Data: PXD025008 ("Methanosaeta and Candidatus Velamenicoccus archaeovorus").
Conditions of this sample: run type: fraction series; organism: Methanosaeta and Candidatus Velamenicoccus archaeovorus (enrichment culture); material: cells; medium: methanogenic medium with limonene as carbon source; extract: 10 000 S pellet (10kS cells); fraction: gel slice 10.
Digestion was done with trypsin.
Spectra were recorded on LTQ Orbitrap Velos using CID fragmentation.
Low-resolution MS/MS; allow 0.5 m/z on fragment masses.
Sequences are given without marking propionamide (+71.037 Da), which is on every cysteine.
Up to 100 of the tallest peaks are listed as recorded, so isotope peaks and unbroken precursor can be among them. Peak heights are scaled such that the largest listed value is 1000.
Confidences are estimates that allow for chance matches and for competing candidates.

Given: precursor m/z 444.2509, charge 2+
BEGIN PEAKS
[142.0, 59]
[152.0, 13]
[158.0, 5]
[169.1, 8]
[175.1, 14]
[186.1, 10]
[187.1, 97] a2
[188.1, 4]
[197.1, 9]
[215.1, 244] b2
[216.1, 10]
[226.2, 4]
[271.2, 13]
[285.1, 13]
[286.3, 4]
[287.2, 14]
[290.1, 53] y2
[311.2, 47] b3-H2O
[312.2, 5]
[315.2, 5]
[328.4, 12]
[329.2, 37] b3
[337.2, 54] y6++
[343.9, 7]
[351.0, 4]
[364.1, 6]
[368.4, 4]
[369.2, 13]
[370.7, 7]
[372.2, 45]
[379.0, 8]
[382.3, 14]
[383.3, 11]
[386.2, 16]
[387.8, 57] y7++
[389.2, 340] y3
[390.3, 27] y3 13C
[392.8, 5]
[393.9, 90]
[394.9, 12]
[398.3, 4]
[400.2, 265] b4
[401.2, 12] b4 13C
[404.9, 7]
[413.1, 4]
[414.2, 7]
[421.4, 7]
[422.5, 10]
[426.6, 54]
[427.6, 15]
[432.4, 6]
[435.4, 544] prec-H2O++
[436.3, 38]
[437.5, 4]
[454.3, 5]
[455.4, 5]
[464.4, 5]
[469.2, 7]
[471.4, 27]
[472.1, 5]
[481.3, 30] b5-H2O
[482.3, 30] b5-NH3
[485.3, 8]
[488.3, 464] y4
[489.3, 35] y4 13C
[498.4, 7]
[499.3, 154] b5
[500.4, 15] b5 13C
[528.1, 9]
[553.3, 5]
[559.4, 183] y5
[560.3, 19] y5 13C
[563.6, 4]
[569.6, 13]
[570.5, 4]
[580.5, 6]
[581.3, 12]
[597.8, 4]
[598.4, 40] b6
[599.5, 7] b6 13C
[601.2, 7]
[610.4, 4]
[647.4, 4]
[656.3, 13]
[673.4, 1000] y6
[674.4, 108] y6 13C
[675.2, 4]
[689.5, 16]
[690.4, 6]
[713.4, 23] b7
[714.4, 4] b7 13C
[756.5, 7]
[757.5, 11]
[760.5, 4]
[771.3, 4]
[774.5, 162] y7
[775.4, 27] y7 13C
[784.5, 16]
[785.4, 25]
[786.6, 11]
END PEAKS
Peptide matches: {"ITNAVVDR": "99%"}
Molecular formula: C37H66N12O13; Intensity explained: 83%; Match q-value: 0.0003; Measured neutral mass: 886.487 Da